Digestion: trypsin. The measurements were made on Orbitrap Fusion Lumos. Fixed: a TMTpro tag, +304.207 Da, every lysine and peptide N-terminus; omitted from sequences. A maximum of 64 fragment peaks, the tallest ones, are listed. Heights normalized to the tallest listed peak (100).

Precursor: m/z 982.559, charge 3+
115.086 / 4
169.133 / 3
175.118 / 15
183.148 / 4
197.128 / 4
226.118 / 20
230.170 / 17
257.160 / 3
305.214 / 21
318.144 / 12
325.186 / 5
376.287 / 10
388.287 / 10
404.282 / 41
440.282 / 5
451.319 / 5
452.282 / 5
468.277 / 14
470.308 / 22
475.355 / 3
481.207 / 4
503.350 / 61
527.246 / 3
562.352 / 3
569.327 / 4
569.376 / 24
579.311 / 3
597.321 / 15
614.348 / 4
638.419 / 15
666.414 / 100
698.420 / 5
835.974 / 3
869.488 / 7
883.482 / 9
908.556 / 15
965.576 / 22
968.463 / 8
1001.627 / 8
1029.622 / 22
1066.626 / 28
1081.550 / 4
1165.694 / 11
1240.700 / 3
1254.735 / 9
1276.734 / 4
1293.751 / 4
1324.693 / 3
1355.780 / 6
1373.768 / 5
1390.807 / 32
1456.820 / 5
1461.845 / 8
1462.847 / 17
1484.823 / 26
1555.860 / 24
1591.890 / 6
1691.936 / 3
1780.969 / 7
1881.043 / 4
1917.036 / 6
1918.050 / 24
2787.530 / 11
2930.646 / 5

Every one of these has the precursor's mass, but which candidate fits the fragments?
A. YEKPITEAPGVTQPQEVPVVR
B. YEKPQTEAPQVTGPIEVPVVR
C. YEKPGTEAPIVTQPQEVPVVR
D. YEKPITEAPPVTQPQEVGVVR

Answer B: YEKPQTEAPQVTGPIEVPVVR. b and y ions that find a matching peak: 8 for A, 21 for B, 10 for C and 6 for D.

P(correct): 99%
What each peak is:
ion	m/z
VP-CO internal	169.133
y1	175.118
VP internal	197.128
PQ internal	226.118
y2-NH3	257.160
intact tag	305.214
PQV internal	325.186
a1	440.282
b1	468.277
y4	470.308
PQTEA internal	527.246
EK internal	562.352
a2	569.327
y5	569.376
b2-H2O	579.311
b2	597.321
y6	698.420
y8	908.556
y9	965.576
a3	1001.627
b3	1029.622
y10	1066.626
y11	1165.694
b5	1254.735
y12-NH3	1276.734
y12	1293.751
b6	1355.780
y13-NH3	1373.768
y13	1390.807
a7	1456.820
y14	1461.845
b7	1484.823
b8	1555.860
y16	1691.936
b10	1780.969
y18	1917.036